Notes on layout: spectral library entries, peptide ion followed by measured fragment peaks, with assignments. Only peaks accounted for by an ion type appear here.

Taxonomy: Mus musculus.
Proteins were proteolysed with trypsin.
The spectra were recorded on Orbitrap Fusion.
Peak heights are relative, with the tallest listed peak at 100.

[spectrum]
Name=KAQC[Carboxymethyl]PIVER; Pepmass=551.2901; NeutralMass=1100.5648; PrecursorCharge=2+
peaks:
175.120   37% y1
182.129   5% b2-H2O
183.114   4% b2-NH3
200.140   12% b2
304.164   6% y2
310.186   8% b3-H2O
328.200   7% b3
403.232   5% y3
443.222   12% y7-NH3 2+
489.219   8% b4
542.284   27% prec-H2O 2+
542.784   44% prec-NH3 2+
613.373   68% y5
699.361   6% b6
774.390   55% y6
884.433   7% y7-H2O
885.427   18% y7-NH3
902.450   59% y7
973.488   100% y8
Conf.: 99%